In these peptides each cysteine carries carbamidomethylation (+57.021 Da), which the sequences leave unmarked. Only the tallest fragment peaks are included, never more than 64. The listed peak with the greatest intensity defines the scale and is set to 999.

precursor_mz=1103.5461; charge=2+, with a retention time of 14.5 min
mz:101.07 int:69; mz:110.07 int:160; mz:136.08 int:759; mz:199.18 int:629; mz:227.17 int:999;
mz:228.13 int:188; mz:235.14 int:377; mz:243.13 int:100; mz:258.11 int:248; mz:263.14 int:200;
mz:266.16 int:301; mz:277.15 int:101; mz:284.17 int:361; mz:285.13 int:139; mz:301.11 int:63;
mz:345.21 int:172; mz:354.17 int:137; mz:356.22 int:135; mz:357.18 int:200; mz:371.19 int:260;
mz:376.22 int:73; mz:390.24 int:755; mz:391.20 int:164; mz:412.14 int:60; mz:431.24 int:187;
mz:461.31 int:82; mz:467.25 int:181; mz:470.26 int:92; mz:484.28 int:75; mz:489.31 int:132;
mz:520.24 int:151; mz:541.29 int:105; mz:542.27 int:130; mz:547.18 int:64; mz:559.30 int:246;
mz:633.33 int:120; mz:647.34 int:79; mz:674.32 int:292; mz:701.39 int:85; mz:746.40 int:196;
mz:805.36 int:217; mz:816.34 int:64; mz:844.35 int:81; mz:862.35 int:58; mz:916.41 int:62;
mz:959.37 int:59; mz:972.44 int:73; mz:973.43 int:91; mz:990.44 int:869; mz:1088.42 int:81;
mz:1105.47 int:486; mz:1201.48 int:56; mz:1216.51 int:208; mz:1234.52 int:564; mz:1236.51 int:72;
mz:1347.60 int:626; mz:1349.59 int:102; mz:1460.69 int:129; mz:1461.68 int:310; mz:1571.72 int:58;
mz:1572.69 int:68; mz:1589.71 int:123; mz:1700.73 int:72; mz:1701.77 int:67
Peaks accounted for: 101.07 is imm(Q) | 110.07 is imm(H) | 136.08 is imm(Y) | 199.18 is a2 | 227.17 is b2 | 228.13 is int. VQ | 235.14 is int. YV-CO | 243.13 is int. EL | 258.11 is int. QE | 263.14 is int. YV | 266.16 is y2-H2O | 277.15 is int. LY | 284.17 is y2 | 285.13 is int. FH | 301.11 is int. DGQ | 356.22 is int. ELL | 357.18 is int. VQE | 371.19 is int. QEL | 376.22 is int. LYV | 390.24 is b3 | 391.20 is int. YVQ | 431.24 is y3 | 461.31 is a4 | 470.26 is int. VQEL | 484.28 is int. QELL | 489.31 is b4 | 520.24 is int. YVQE | 541.29 is y4-H2O | 542.27 is y4-NH3 | 559.30 is y4 | 674.32 is y5 | 746.40 is b6 | 805.36 is y6 | 916.41 is y7-NH3 | 972.44 is y8-H2O | 973.43 is y8-NH3 | 990.44 is y8 | 1105.47 is y9 | 1216.51 is y10-H2O | 1234.52 is y10 | 1347.60 is y11 | 1460.69 is y12 | 1571.72 is y13-H2O | 1572.69 is y13-NH3 | 1589.71 is y13 | 1700.73 is y14-NH3
Call: LLYVQELLEDGQMDQFHK 0.99
Modifications: none; Chemical formula: C99H152N24O31S; Calculated mass: 2205.0776 Da; Explained intensity: 86%; Bonds covered: 14 of 17; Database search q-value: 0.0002; Residues the ladder does not order: G11-Q12, H17-K18

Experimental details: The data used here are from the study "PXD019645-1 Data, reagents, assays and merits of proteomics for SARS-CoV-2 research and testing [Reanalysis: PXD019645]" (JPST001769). Cleavage enzyme: trypsin. Instrument: Orbitrap Fusion Lumos.